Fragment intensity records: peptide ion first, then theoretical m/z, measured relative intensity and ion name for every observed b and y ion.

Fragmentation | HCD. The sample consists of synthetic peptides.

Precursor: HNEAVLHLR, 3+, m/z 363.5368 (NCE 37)
* 175.12 : 10000 y1
* 213.13 : 3276 y3 2+
* 252.11 : 4688 b2
* 269.68 : 687 y4 2+
* 288.20 : 4641 y2
* 381.15 : 4963 b3
* 425.26 : 6230 y3
* 452.19 : 5225 b4
* 538.35 : 3237 y4
* 551.26 : 1113 b5
* 637.41 : 1143 y5

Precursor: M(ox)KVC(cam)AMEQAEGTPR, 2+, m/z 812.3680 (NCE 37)
* 175.12 : 2217 y1
* 272.17 : 2556 y2
* 276.14 : 4937 b2
* 375.21 : 2218 b3
* 430.24 : 1884 y4
* 758.38 : 3044 y7
* 887.42 : 2529 y8
* 1018.46 : 2666 y9
* 1089.50 : 3293 y10
* 1249.53 : 10000 y11
* 1348.60 : 4600 y12

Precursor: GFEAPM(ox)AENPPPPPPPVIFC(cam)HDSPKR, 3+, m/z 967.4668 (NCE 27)
* 175.12 : 800 y1
* 205.10 : 601 b2
* 334.14 : 576 b3
* 405.18 : 349 b4
* 487.30 : 625 y4
* 523.75 : 285 y8 2+
* 649.27 : 371 b6
* 678.35 : 360 y11 2+
* 720.30 : 406 b7
* 726.87 : 1069 y12 2+
* 775.40 : 3176 y13 2+
* 823.93 : 4221 y14 2+
* 849.34 : 735 b8
* 872.45 : 7437 y15 2+
* 899.42 : 609 y7
* 920.98 : 5645 y16 2+
* 963.39 : 1394 b9
* 969.51 : 10000 y17 2+
* 1026.53 : 1754 y18 2+
* 1046.48 : 314 y8
* 1060.44 : 705 b10
* 1091.05 : 533 y19 2+
* 1126.57 : 559 y20 2+
* 1200.09 : 324 y21 2+
* 1248.61 : 1116 y22 2+
* 1355.69 : 491 y11
* 1452.74 : 689 y12
* 1549.79 : 563 y13
* 1646.85 : 391 y14
* 1743.90 : 348 y15

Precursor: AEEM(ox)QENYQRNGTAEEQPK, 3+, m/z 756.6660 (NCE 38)
* 147.11 : 1366 y1
* 186.62 : 117 y3 2+
* 201.09 : 4033 b2
* 244.17 : 10000 y2
* 330.13 : 1398 b3
* 372.22 : 199 y3
* 477.16 : 194 b4
* 501.27 : 879 y4
* 565.28 : 553 y10 2+
* 629.31 : 1006 y11 2+
* 630.31 : 446 y5
* 701.35 : 665 y6
* 710.84 : 980 y12 2+
* 767.87 : 1235 y13 2+
* 802.39 : 216 y7
* 832.39 : 1097 y14 2+
* 859.42 : 602 y8
* 896.42 : 775 y15 2+
* 969.93 : 155 y16 2+
* 973.46 : 272 y9
* 1034.46 : 436 y17 2+

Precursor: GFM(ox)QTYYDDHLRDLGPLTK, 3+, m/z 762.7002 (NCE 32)
* 147.11 : 1897 y1
* 205.10 : 4097 b2
* 248.16 : 3574 y2
* 352.13 : 2979 b3
* 361.24 : 240 y3
* 450.27 : 154 y8 2+
* 458.30 : 1738 y4
* 480.19 : 340 b4
* 506.81 : 381 y9 2+
* 515.32 : 1854 y5
* 575.34 : 4983 y10 2+
* 581.24 : 512 b5
* 628.40 : 2595 y6
* 632.85 : 3120 y11 2+
* 690.37 : 2419 y12 2+
* 743.43 : 379 y7
* 771.90 : 6597 y13 2+
* 853.43 : 8408 y14 2+
* 899.53 : 917 y8
* 903.95 : 10000 y15 2+
* 914.90 : 297 b15 2+
* 967.98 : 3721 y16 2+
* 1012.61 : 553 y9
* 1041.50 : 1438 y17 2+
* 1149.67 : 1176 y10
* 1264.70 : 587 y11
* 1379.73 : 636 y12
* 1542.79 : 365 y13